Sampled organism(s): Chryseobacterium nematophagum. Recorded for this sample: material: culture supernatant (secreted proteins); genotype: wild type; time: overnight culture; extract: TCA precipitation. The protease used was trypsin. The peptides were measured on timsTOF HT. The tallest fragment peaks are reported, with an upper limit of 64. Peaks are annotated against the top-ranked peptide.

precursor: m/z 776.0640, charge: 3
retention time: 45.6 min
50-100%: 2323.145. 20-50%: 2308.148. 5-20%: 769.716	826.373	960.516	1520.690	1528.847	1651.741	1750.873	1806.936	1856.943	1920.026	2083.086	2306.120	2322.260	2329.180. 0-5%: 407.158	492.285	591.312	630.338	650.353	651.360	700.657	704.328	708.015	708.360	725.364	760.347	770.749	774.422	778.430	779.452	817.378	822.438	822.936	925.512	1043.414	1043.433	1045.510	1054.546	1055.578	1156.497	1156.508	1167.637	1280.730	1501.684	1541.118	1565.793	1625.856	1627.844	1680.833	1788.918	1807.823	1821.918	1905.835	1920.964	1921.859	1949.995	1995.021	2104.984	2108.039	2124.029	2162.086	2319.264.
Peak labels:
- 1528.847: y_14
- 822.438: y_15++ +D
- 1806.936: y_16 +Y
- 1920.026: y_17 +I
- 960.516: y_17++
- 2083.086: y_18 +Y
- 407.158: b_3 +ENY
- 1625.856: y_15-H2O
- 1788.918: y_16-H2O
- 822.936: y_15++ isotope
Candidate: ENYIYDSANRLEKVVDVNGK
Reliability: 90%
Modifications: none | Theoretical neutral mass: 2325.1601 Da | Precursor error: +4.3 ppm | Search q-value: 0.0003 | Stretches of unproven order: E1-N2, S7-K20
Apparently also in the isolation window: NTNHPSYNDIIEFKLENFK, 3+, precursor 775.05. Ions: y_5 650.353, y_7 925.512, b_9 1043.414, b_10 1156.508, y_9 1167.637, y_10 1280.730, y_15 1856.943, y_17 2108.039